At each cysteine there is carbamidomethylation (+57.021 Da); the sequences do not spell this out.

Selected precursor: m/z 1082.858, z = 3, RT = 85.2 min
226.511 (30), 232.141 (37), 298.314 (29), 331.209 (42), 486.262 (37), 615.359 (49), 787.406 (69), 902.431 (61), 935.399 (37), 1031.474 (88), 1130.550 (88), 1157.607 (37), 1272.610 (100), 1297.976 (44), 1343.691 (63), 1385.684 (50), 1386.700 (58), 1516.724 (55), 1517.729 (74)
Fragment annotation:
ion	m/z
y2	232.141
y3	331.209
y6	615.359
y8	787.406
y9	902.431
y10	1031.474
y11	1130.550
b4	486.262
b10	1157.607
b11	1272.610
b12	1385.684
b13	1516.724
b13 isotope	1517.729
Peptide candidates: {"DLTRPFQEGIDLMVNGSGWVEDGDGNIVGR": "90%"}
Formula: C139H216N40O48S
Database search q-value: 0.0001
Protein: DUF6987 domain-containing protein (ASPBRDRAFT_130294, A0A1L9UDQ2)
Residues: 528-557
Taxon: Aspergillus brasiliensis
Observed mass: 3245.552 Da

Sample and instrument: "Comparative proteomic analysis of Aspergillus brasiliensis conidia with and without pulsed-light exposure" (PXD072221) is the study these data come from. Biological source: Aspergillus brasiliensis CBS 101740. Recorded for this sample: strain: CBS 101740; material: conidia; treatment: pulsed light; dose: 1.24 J/cm2. Proteins were digested with trypsin. Mass spectrometer used: Q Exactive HF.